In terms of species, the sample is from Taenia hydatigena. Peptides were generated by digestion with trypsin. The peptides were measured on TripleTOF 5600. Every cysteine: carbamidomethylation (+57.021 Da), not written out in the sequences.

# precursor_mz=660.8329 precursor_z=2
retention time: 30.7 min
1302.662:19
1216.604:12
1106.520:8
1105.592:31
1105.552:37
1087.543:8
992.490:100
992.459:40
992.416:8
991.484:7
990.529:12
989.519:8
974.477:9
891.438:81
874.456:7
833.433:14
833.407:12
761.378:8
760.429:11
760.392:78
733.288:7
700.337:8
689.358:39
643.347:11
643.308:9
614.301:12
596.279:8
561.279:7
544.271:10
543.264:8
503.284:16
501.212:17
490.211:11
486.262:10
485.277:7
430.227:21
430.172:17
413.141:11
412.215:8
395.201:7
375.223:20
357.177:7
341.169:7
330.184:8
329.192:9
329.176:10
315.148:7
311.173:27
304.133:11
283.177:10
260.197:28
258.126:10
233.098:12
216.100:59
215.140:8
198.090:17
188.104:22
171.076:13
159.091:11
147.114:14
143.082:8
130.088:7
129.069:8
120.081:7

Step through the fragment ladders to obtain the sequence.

At charge 2+, a precursor m/z of 660.8329 gives a neutral mass of 1319.651 Da.

Beginning at water plus a proton (19.018), read the y ions from the C-terminus:
y1 147.114: +128.096 = K
y2 260.197: +113.083 = L/I
y3 375.223: +115.026 = D
y4 503.284: +128.061 = Q
y5 689.358: +186.074 = W
y6 760.392: +71.034 = A
y7 891.438: +131.046 = M
y8 992.490: +101.052 = T
From: last y ion; to: whole peptide (MH+); difference: 328.17 = unidentified residues

b-ion series, N-terminus onward, starting at 1.007 (a proton):
b2 216.100: +215.093 = maybe N + T, or Q + S; order not shown
b3 329.176: +113.076 = L/I
b4 430.227: +101.051 = T
b5 561.279: +131.052 = M

These singly charged ions give only part of the sequence: [215.093]LTMAWQDLK. L = Leu or Ile.

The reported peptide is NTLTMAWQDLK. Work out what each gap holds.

The gap of 215.093 is NT, calculated 215.091.
Total: 1319.654 Da calculated, 1319.651 Da from the precursor.

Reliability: very high, 99%
Marked peaks: y8 at 992.490, y7 at 891.438, y6 at 760.392, b2 at 216.100, y5 at 689.358, y9 at 1105.552, y2 at 260.197, b3-H2O at 311.173, a2 at 188.104, b4 at 430.227, y3 at 375.223, int(AWQD) at 501.212, b2-H2O at 198.090, int(WQD) at 430.172, y4 at 503.284, y1 at 147.114, b6-H2O at 614.301, int(TMAW) at 490.211, int(TMA) at 304.133, imm(W) at 159.091, y4-NH3 at 486.262, b3 at 329.176, y8-H2O at 974.477, int(TL) at 215.140, b5-H2O at 543.264, b4-H2O at 412.215, y9-H2O at 1087.543, y1-NH3 at 130.088, int(QDL) at 357.177, y4-H2O at 485.277, b5 at 561.279